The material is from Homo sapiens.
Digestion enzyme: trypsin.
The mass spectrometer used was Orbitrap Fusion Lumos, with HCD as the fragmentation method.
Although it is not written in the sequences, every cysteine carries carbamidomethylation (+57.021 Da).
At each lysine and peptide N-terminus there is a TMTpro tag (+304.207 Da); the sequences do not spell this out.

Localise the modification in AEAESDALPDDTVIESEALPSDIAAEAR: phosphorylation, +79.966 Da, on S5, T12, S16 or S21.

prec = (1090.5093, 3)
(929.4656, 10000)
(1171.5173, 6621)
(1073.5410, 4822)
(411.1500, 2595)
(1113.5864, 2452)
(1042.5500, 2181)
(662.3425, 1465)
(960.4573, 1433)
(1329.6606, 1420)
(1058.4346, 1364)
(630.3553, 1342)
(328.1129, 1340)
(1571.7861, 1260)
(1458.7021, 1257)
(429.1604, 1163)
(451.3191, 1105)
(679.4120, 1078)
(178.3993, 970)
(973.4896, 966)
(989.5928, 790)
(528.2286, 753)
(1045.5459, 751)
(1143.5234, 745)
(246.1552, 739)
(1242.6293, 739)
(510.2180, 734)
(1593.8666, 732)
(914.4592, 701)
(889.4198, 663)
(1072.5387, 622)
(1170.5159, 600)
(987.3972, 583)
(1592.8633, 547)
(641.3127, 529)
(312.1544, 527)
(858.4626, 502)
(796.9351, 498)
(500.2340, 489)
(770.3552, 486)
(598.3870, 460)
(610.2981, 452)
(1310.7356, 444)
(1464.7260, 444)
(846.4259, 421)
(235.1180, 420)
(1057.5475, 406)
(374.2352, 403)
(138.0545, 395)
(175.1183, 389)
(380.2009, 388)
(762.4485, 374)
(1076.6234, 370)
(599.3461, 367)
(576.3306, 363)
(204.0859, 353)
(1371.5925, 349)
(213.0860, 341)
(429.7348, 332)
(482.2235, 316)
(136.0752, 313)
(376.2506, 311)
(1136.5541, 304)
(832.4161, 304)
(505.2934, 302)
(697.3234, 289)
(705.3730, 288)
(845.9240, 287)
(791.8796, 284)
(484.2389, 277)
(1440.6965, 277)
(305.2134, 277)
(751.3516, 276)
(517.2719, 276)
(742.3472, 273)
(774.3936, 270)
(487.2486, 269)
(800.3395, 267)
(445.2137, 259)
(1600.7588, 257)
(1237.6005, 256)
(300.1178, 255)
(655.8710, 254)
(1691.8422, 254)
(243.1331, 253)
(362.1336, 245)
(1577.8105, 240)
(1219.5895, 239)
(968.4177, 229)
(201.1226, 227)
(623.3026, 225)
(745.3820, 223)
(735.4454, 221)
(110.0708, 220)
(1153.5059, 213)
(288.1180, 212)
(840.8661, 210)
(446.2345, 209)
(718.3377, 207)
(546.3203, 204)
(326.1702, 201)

The site is S5, and the peptide is written AEAES(+79.97)DALPDDTVIESEALPSDIAAEAR. Checked against b6 at 987.3972, b7 at 1058.4346 and b8 at 1171.5173: S5 fits, no fit for T12. With the modification on S5 there is a fit to b7 at 1058.4346, b8 at 1171.5173 and y13 at 1329.6606; with it on S16 there is not. y9 at 929.4656, y11 at 1113.5864 and b8 at 1171.5173: consistent with S5, not with S21.

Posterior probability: 99%
Peak identities: 175.1183 = y1, 201.1226 = internal TV, 213.0860 = internal PD, 243.1331 = internal IE, 246.1552 = y2, 288.1180 = internal SEA, 300.1178 = internal PSD, 305.2134 = tag ion, 326.1702 = internal LPD, 328.1129 = internal PDD, 376.2506 = b1, 429.1604 = internal PDDT, 446.2345 = y4, 484.2389 = internal PSDIA, 505.2934 = b2, 517.2719 = y5, 528.2286 = internal PDDTV, 576.3306 = b3, 630.3553 = y6, 641.3127 = internal PDDTVI, 705.3730 = b4, 745.3820 = y7, 774.3936 = b5-H3PO4, 832.4161 = y8, 889.4198 = b6-H3PO4, 929.4656 = y9, 960.4573 = b7-H3PO4, 987.3972 = b6, 1042.5500 = y10, 1058.4346 = b7, 1073.5410 = b8-H3PO4, 1113.5864 = y11, 1143.5234 = a8, 1153.5059 = b8-H2O, 1171.5173 = b8, 1242.6293 = y12, 1329.6606 = y13, 1440.6965 = y14-H2O, 1458.7021 = y14, 1571.7861 = y15, 1600.7588 = b13-H3PO4